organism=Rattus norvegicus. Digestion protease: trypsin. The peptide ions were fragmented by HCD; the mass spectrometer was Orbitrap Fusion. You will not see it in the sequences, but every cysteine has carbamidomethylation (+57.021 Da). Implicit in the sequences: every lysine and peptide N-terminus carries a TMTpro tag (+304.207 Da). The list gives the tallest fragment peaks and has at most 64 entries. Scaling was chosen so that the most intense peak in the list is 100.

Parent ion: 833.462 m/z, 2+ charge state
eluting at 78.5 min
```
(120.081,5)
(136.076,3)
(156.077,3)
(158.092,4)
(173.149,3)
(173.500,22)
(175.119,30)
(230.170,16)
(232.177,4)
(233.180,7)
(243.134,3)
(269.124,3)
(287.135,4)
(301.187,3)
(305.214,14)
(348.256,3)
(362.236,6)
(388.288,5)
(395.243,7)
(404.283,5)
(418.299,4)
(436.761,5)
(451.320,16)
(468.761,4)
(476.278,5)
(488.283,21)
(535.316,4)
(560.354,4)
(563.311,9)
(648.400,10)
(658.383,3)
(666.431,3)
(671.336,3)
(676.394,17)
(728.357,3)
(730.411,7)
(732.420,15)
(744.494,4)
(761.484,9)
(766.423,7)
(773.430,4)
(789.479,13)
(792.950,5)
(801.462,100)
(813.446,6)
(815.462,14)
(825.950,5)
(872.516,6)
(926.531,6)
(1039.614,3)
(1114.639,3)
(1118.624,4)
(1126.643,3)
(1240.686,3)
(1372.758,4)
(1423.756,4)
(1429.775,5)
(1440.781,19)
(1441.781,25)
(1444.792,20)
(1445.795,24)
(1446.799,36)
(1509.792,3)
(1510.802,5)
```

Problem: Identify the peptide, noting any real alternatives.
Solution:
* GNSIIM[Oxidation]LEALER (99%)

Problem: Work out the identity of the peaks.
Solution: 801.462 precursor-CH4SO 2+; 175.119 y1; 488.283 y4; 676.394 b4; 305.214 tag ion; 789.479 b5; 648.400 a4; 563.311 b3; 761.484 a5; 730.411 y6; 872.516 b6-CH4SO; 362.236 b1; 813.446 y7-CH4SO; 926.531 y8-CH4SO; 476.278 b2; 158.092 y1-NH3; 535.316 a3; 287.135 y2-NH3; 1126.643 y10-CH4SO; 1039.614 y9-CH4SO; 658.383 b4-H2O; 1240.686 y11-CH4SO; 1114.639 b8-CH4SO

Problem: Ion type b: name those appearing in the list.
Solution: b1, b2, b3, b4 and b5.

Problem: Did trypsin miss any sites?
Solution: No site was missed.

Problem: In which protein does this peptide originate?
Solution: Small nuclear ribonucleoprotein G (Snrpg, B5DEP7), residues 64 to 75; the same sequence is also encoded elsewhere (other genes: 1).